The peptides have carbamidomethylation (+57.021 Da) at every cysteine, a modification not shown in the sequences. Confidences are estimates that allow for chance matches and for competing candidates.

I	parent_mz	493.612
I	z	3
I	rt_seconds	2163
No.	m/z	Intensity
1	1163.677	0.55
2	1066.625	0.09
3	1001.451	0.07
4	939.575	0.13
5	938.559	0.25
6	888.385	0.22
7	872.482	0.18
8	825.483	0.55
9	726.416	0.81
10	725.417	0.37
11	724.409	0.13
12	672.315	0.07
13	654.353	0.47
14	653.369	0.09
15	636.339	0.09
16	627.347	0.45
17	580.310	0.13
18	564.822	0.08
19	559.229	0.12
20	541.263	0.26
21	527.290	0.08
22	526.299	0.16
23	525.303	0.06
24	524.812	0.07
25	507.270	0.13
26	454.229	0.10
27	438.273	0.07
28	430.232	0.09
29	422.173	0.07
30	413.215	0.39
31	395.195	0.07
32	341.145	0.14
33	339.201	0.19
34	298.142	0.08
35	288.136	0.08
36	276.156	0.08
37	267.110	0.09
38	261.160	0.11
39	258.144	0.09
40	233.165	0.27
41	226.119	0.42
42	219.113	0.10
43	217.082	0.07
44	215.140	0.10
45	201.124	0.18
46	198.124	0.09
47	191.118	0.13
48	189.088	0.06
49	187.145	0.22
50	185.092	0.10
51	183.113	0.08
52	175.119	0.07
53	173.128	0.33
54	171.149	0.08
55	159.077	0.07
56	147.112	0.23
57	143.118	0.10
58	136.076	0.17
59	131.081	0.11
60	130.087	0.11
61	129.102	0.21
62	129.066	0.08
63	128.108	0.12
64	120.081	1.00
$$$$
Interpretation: VTDPQLVVTLHEK
Assignment confidence: 99%
Other contenders: none in contention
PTMs: none | Calculated monoisotopic mass: 1477.8140 Da | Explained intensity: 62% | Backbone bonds with an ion: 10 of 12 | Protein: Platelet-derived growth factor receptor beta (PDGFRB, P09619) | Neutral mass: 1477.814 Da | Order not shown by the fragments: V1-T2, P4-Q5
Fragment matches: 147.112: y1 | 276.156: y2 | 413.215: y3 | 526.299: y4 | 627.347: y5 | 726.416: y6 | 825.483: y7 | 938.559: y8 | 1163.677: y10 | 201.124: b2 | 541.263: b5 | 654.353: b6 | 1066.625: b10 | 129.102: y1-H2O | 130.087: y1-NH3 | 258.144: y2-H2O | 524.812: y9-H2O²⁺ | 525.303: y9-NH3²⁺ | 183.113: b2-H2O | 298.142: b3-H2O | 395.195: b4-H2O | 636.339: b6-H2O | 173.128: a2 | 187.145: internal-TL-CO | 189.088: internal-TD-CO | 198.124: internal-PQ-CO | 215.140: internal-TL | 217.082: internal-TD | 226.119: internal-PQ | 267.110: internal-HE | 339.201: internal-PQL | 341.145: internal-DPQ | 438.273: internal-PQLV | 454.229: internal-DPQL
Probably co-isolated: GTFATLSELHCDK (3+, m/z 493.57): 159.077: b2 | 422.173: y3 | 559.229: y4 | 672.315: y5 | 888.385: y7

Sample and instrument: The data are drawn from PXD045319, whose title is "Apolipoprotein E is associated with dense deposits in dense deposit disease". Sample from Homo sapiens. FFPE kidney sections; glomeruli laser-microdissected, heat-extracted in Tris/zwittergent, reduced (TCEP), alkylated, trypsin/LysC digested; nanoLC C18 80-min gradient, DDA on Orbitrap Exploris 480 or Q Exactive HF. The sample: material: laser-microdissected glomeruli (FFPE kidney biopsy). Digestion protease: trypsin.